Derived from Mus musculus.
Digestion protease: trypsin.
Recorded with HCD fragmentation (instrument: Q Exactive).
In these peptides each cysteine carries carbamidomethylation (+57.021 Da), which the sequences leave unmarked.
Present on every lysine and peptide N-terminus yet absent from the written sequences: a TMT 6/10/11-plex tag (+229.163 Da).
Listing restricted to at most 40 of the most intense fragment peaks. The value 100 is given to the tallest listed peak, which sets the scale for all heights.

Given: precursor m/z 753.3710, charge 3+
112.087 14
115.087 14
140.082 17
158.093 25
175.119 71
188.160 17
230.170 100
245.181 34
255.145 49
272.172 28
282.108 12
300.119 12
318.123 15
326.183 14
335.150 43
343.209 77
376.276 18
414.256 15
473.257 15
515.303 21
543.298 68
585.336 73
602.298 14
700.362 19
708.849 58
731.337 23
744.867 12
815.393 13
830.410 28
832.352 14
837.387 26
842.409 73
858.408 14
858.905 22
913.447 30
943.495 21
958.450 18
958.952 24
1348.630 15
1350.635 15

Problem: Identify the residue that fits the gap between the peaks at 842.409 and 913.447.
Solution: The gap amounts to 71.038; the matching residue is alanine (A) at residue mass 71.037.

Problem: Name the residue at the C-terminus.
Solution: R = arginine.

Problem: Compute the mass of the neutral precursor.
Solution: Taking the proton mass 1.00728 off the m/z and then multiplying by 3 gives 2257.091 Da.

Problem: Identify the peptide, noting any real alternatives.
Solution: PSEPSDAITCRDDLEAPR
How sure: confident, 99%

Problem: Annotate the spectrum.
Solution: [(112.087, "R-NH3 immonium"), (158.093, "y_1-NH3"), (175.119, "y_1"), (230.170, "whole tag"), (255.145, "y_2-NH3"), (272.172, "y_2"), (282.108, "internal-PSD-H2O"), (300.119, "internal-PSD"), (326.183, "y_3-NH3"), (343.209, "y_3"), (414.256, "b_2"), (515.303, "a_3"), (543.298, "b_3"), (585.336, "y_5"), (700.362, "y_6"), (708.849, "y_12++"), (815.393, "y_7"), (837.387, "b_13++"), (842.409, "b_6"), (858.408, "y_15++"), (858.905, "y_15++ iso1"), (913.447, "b_7"), (958.450, "b_15++"), (958.952, "b_15++ iso1")]

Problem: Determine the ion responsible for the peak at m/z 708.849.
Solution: That's y_12++ at m/z 708.849, in other words the last 12 residues (AITCRDDLEAPR), charge 2+.

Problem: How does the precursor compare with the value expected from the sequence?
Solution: m/z (calc) = 753.3689; error = +2.8 ppm.

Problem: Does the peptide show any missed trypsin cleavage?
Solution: The chain stayed uncut after R11, which makes 1.

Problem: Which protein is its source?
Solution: Titin (Ttn, A2ASS6), residues 23232 to 23249.